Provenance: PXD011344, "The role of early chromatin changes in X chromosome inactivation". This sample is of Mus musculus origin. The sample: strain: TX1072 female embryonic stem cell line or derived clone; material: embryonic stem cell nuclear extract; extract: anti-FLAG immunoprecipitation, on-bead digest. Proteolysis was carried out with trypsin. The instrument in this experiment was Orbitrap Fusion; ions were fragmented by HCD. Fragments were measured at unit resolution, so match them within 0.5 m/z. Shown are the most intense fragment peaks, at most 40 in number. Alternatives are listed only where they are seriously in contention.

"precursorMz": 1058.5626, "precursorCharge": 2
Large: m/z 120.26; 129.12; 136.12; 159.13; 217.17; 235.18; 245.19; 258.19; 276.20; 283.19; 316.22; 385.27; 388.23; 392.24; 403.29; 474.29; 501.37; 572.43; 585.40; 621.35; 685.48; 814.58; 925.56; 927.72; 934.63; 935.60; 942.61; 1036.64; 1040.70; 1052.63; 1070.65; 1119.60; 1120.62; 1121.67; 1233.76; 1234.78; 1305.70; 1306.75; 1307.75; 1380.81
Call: VYPFASAFYQQELALLQK (confidence 99%)
Molecular formula: C102H150N22O27
Calculated monoisotopic mass: 2115.1041 Da
Matched intensity: 52%
Backbone bonds with an ion: 10 of 17
Protein: IQ motif containing GTPase activating protein 3 (Iqgap3, F8VQ29)
Location: 410-427
Peak annotations: 120.26 -> F immonium | 129.12 -> y1-H2O | 136.12 -> Y immonium | 235.18 -> a2 | 245.19 -> b2-H2O | 258.19 -> y2-NH3 | 388.23 -> y3 | 501.37 -> y4 | 572.43 -> y5 | 685.48 -> y6 | 814.58 -> y7 | 925.56 -> y8-NH3 | 927.72 -> y16^2+ | 942.61 -> y8 | 1052.63 -> y9-H2O | 1070.65 -> y9 | 1233.76 -> y10 | 1234.78 -> y10 isotope | 1380.81 -> y11